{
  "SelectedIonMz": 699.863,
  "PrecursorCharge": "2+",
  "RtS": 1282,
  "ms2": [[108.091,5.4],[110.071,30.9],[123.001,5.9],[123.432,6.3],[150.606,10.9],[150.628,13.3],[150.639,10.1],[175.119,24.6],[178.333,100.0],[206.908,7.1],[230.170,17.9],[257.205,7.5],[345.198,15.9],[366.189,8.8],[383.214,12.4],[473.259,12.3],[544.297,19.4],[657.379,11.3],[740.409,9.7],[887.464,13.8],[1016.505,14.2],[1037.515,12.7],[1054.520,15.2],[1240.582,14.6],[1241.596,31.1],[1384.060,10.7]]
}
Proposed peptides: {"[+229.1629]-DQALTEEHAR": 0.99}
Modifications: a TMT 6/10/11-plex tag on the N-terminus
Bonds covered: 7 of 9
Protein: Alpha-actinin-1 (ACTN1, P12814)
Species: Homo sapiens
Precursor neutral mass: 1397.711 Da
Order taken from the database: T5-E6, H8-A9
Marked peaks: immonium H = 110.071, y1 = 175.119, whole tag = 230.170, b1 = 345.198, y3-NH3 = 366.189, y3 = 383.214, b2 = 473.259, b3 = 544.297, b4 = 657.379, b5-H2O = 740.409, b6 = 887.464, b7 = 1016.505, y9-NH3 = 1037.515, y9 = 1054.520

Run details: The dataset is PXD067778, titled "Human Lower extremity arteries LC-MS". Sample species: Homo sapiens. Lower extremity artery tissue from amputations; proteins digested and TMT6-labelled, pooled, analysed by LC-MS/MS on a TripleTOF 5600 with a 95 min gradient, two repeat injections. Conditions of this sample: material: lower extremity artery. Digested with trypsin. Acquisition: HCD on TripleTOF 5600.